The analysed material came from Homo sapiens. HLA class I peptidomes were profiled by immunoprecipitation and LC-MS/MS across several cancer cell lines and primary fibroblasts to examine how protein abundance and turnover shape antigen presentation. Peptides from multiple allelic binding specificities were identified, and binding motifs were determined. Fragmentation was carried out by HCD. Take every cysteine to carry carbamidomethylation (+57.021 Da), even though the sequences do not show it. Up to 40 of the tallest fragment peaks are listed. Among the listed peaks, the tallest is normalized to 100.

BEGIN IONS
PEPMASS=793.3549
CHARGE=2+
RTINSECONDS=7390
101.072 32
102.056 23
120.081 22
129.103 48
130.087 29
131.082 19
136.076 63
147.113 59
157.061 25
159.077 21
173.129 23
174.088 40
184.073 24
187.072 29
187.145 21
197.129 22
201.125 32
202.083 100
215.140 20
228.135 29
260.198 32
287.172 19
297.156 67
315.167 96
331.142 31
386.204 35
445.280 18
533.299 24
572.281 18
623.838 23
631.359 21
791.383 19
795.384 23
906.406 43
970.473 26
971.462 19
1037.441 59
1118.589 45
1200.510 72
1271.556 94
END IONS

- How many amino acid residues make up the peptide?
  The peptide has 14 residues.

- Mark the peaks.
  147.113 (y1), 260.198 (y2), 533.299 (y5), 791.383 (y7), 906.406 (y8), 1037.441 (y9), 1200.510 (y10), 1271.556 (y11), 202.083 (b2), 315.167 (b3), 386.204 (b4), 129.103 (y1-H2O), 130.087 (y1-NH3), 184.073 (b2-H2O), 297.156 (b3-H2O), 174.088 (a2), 287.172 (a3), 131.082 (int. TG-CO), 159.077 (int. TG), 173.129 (int. SI-CO), 201.125 (int. SI), 102.056 (E immonium), 136.076 (Y immonium)

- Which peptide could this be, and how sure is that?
  NSIAYMDEETGN(deam)LK, 0.99